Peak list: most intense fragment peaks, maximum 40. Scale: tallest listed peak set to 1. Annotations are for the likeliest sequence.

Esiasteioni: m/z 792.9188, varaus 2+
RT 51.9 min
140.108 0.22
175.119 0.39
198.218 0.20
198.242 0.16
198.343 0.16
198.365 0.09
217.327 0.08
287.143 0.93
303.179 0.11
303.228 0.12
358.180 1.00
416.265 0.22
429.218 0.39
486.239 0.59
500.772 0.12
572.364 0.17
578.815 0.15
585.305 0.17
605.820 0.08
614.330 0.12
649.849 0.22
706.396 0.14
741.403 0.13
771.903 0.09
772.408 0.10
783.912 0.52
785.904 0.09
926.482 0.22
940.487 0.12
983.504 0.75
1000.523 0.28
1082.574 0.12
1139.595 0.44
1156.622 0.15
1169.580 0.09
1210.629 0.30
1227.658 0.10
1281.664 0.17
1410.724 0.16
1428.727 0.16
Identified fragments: 175.119 = y1 +R; 303.179 = y3 +AG; 416.265 = y4 +L; 572.364 = y5 +R; 1000.523 = y10; 500.772 = y10^2; 1156.622 = y12 +GV; 578.815 = y12^2; 1227.658 = y13 +A; 614.330 = y13^2; 649.849 = y14^2 +A; 706.396 = y15^2 +L; 287.143 = b2 +[+42.0106]-ML; 358.180 = b3 +A; 429.218 = b4 +A; 486.239 = b5 +G; 585.305 = b6 +V; 1169.580 = b12; 1410.724 = b15 +LAG; 741.403 = y7-NH3; 926.482 = y9-NH3; 983.504 = y10-NH3; 1082.574 = y11-NH3; 1139.595 = y12-NH3; 1210.629 = y13-NH3; 605.820 = y13-NH3^2; 1281.664 = y14-NH3; 783.912 = parent-H2O^2
Likeliest peptide: [+42.0106]-MLAAGVGGQGERLAGR
Probability correct: 0.99
Mods: acetylation on the N-terminus
Precursor mass error: +1.8 ppm
Matched intensity: 84%
Cleavages seen: 10 of 15
Taxon: Homo sapiens
Neutral mass: 1583.823 Da
Residues the ladder does not order: G7-E11, A14-G15

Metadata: The sample comes from Homo sapiens. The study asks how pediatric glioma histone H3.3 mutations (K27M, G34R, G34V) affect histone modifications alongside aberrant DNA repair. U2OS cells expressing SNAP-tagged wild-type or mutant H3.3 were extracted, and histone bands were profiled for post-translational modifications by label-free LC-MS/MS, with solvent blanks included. Sample details: strain: U2OS; material: cells (histone gel bands from total extract). Proteolysis was carried out with trypsin. Instrument: Q Exactive HF (fragmentation by HCD).